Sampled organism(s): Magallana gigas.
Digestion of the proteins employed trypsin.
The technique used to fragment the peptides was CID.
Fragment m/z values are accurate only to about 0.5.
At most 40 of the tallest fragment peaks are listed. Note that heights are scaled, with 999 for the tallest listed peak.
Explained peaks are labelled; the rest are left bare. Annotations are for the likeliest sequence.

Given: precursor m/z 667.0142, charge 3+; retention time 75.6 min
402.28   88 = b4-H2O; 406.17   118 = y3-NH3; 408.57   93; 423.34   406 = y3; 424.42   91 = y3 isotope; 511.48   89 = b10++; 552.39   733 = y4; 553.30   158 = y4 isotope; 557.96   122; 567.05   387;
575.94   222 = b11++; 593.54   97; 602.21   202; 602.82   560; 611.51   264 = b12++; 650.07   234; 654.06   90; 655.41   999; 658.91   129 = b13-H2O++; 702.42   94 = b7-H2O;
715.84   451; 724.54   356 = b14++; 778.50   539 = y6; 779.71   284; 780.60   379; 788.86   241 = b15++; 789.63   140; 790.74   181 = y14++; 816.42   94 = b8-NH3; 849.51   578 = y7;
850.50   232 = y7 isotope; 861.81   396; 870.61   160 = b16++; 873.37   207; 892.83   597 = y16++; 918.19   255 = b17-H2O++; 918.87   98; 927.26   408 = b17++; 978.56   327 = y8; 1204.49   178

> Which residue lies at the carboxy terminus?
Lysine [K].

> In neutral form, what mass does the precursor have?
First m/z − 1.00728, then × 3: 1998.021 Da.

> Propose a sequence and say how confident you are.
QSGFGKDLGMEALLEYLK (prob. 99%)

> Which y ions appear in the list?
y3, y4, y6, y7, y8, y14 and y16.

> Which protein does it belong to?
PEST proteolytic signal-containing nuclear protein (CGI_10014314, K1QHH8), residues 961 to 978; it is shared, with other genes numbering 1.

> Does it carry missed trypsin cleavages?
Yes: after K6 (1 in all).

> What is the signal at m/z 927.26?
m/z 927.26 is labelled b17++, which refers to the first 17 residues (QSGFGKDLGMEALLEYL), charge 2+.